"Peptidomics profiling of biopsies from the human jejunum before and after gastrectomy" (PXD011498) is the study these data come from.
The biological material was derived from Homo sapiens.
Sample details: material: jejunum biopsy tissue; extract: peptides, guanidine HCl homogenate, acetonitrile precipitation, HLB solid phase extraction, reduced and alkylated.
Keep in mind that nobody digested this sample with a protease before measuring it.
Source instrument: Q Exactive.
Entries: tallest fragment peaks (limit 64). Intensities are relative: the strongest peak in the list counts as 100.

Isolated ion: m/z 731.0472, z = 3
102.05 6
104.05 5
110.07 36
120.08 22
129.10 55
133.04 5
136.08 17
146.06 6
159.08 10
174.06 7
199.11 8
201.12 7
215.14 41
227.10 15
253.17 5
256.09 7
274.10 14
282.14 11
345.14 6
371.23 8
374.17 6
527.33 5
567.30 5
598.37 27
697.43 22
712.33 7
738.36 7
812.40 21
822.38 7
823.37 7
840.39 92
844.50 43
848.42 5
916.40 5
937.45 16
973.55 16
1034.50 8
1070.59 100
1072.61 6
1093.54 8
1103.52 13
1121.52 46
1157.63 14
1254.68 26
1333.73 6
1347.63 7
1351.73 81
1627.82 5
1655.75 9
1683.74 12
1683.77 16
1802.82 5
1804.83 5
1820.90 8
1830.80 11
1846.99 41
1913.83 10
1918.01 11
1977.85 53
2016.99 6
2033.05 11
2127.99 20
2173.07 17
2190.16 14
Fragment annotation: 102.05 E immonium; 120.08 F immonium; 159.08 b2; 199.11 int PE-CO; 227.10 int PE; 256.09 b3-H2O; 274.10 b3; 282.14 int PPS; 345.14 b4; 371.23 y4; 374.17 int PEF; 527.33 y5; 598.37 y6; 697.43 y7; 712.33 b7; 812.40 a8; 822.38 b8-H2O; 823.37 b8-NH3; 840.39 b8; 844.50 y8; 937.45 b9; 973.55 y9; 1034.50 b10; 1070.59 y10; 1093.54 a11; 1103.52 b11-H2O; 1121.52 b11; 1157.63 y11; 1254.68 y12; 1333.73 y13-H2O; 1347.63 b13; 1351.73 y13; 1820.90 b17; 1846.99 y17; 1918.01 y18; 2033.05 y19
Best candidate: ASDAPRNQPPSPEFVARPVGV (0.99)
Modified residues: none
Chemical formula: C96H151N29O30
Theoretical neutral mass: 2190.1182 Da
Explained intensity: 66%
Bonds covered: 14 of 20
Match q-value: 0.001
Species: Homo sapiens
Precursor neutral mass: 2190.120 Da